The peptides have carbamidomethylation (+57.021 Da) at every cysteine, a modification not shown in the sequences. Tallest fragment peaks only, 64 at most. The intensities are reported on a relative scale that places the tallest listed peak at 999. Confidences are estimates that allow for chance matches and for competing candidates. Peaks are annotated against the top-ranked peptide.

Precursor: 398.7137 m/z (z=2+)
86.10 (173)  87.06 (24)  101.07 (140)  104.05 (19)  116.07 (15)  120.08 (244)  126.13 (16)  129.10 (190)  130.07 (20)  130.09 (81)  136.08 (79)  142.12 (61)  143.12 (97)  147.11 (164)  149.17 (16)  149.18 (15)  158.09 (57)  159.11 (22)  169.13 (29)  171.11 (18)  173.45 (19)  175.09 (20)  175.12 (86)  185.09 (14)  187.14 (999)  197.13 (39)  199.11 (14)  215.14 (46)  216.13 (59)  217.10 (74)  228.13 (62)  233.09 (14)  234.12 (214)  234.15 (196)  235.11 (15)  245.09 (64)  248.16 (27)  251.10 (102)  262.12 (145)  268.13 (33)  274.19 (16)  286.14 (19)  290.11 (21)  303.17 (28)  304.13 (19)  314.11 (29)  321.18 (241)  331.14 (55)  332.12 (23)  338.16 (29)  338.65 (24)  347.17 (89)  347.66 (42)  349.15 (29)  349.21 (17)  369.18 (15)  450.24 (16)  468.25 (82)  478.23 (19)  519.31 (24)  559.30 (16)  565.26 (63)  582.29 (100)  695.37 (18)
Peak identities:
ion	m/z
a2	187.14
immonium F	120.08
y3	321.18
internal NF-CO	234.12
y2	234.15
y1-H2O	129.10
immonium L/I	86.10
y1	147.11
internal NF	262.12
y5	582.29
y4	468.25
y1-NH3	130.09
internal FS-H2O	217.10
y5-NH3	565.26
internal LN	228.13
y2-H2O	216.13
internal NFS-H2O	331.14
b2	215.14
b2-H2O	197.13
internal NFS	349.15
y3-H2O	303.17
immonium N	87.06
y6	695.37
y4-H2O	450.24
internal FS	235.11
Top candidate: TLNFSSK
Certainty: 99%
Modified residues: none; Molecular formula: C35H57N9O12; Share of listed intensity explained: 71%; Bond coverage: 6 of 6; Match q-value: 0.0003; Source protein: Autotransporter beta-domain protein (HMPREF0397_1159, D5RD74); Location: 1188-1194; Protein's organism: Fusobacterium nucleatum; Residues whose order the peaks leave open: none

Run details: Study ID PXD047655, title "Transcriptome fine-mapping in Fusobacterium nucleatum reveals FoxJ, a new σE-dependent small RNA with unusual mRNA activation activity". The sample was sourced from Fusobacterium nucleatum subsp. nucleatum ATCC 23726. Conditions of this sample: strain: ATCC 23726; material: cells; genome: NZ_CP028109.1. Digest: trypsin. The instrument was Orbitrap Fusion, and the fragmentation method was HCD.